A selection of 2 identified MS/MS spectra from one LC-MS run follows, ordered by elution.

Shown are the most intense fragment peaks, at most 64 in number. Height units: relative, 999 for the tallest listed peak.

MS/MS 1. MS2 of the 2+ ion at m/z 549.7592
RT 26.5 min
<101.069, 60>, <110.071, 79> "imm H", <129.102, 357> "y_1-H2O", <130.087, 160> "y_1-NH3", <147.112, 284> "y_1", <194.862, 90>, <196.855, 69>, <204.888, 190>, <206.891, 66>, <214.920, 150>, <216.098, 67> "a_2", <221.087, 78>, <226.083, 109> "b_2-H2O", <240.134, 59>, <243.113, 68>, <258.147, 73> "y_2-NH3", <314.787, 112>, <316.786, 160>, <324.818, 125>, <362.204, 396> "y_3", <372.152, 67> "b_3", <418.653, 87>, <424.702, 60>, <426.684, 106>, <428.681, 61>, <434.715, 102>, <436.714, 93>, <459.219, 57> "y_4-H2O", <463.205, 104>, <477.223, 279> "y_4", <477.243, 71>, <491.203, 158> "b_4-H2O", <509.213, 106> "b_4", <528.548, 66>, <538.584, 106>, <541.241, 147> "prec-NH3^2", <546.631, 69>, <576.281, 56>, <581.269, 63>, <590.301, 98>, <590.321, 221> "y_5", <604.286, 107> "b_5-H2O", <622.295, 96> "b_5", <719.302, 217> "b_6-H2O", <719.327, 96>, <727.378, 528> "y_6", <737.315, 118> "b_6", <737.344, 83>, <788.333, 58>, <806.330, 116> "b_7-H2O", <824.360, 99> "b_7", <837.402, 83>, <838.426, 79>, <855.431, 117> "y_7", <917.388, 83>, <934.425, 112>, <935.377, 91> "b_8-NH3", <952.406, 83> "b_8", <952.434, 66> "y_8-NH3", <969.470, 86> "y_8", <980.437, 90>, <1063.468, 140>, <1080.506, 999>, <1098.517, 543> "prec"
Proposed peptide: ENQHLDSQK
How sure: high, 99%
Formula: C44H71N15O18; Mass error: -5.7 ppm; Matched intensity: 54%; Backbone bonds with an ion: 8 of 8; Measured neutral mass: 1097.504 Da

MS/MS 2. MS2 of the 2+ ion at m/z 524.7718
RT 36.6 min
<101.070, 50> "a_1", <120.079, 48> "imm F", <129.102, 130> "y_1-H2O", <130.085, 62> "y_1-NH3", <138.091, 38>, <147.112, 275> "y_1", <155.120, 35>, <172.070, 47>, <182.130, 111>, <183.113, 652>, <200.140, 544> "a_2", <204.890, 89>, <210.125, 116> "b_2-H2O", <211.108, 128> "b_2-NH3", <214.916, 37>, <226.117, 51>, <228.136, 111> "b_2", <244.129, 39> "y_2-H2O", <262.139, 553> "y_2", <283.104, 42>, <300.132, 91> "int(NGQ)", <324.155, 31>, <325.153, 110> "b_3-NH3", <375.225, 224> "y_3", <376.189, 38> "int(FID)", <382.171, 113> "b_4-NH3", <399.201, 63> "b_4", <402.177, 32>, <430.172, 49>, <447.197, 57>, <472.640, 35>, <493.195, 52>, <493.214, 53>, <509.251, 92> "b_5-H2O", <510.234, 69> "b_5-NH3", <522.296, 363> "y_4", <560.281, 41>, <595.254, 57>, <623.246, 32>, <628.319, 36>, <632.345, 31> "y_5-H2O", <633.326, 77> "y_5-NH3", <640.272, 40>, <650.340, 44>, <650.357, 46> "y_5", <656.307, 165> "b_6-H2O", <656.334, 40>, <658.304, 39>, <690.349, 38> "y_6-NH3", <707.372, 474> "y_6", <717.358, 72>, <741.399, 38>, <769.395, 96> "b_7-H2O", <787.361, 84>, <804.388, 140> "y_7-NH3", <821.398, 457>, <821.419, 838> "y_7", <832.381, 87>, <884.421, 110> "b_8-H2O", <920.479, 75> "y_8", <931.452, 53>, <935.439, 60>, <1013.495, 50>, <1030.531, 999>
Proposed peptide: QVNGQFIDK
How sure: high, 99%
Formula: C46H73N13O15; Mass error: -5.6 ppm; Matched intensity: 59%; Backbone bonds with an ion: 8 of 8; Measured neutral mass: 1047.529 Da

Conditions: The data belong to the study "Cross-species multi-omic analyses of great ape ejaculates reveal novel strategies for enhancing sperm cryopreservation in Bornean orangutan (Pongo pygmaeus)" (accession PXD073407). The study covers Pan troglodytes and Pongo pygmaeus. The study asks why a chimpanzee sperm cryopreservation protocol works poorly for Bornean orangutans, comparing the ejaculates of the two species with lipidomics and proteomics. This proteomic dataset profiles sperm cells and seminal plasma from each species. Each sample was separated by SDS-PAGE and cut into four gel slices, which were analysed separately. Recorded for this sample: material: sperm cells. The digest was prepared with trypsin. Analysis was carried out on Orbitrap Fusion.